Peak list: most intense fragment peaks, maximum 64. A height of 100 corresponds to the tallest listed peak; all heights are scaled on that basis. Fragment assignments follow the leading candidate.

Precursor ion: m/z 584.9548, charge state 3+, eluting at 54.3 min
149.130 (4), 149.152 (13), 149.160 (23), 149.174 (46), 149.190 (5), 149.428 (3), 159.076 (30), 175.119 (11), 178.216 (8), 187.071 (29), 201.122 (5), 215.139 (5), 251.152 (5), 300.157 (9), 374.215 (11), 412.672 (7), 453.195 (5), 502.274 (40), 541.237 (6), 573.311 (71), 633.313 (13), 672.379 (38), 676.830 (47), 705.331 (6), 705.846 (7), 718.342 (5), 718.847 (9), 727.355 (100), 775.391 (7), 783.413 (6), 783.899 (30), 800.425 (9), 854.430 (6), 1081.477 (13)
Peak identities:
ion	m/z
y1	175.119
y3	374.215
y4	502.274
y5	573.311
y6	672.379
y11²⁺	633.313
y12²⁺	676.830
y13²⁺	727.355
y14²⁺	783.899
b2	187.071
b3	300.157
b10	1081.477
y7-NH3	783.413
y13-NH3²⁺	718.847
y14-NH3²⁺	775.391
a2	159.076
internal LT	215.139
Leading candidate: DALTSVQESQVAQQAR and a sodium ion in place of a proton (+21.982 Da), position not fixed by the fragments - 0.90

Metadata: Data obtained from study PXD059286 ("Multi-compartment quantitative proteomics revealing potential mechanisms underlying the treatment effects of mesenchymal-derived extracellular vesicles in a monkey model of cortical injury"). The specimen is from Macaca mulatta. Experimental condition: material: depleted plasma; health: cortical injury of primary motor cortex; time: 14 days after injury (before second infusion). Proteolytic enzyme: trypsin. The instrument in this experiment was Orbitrap Fusion Lumos; ions were fragmented by HCD.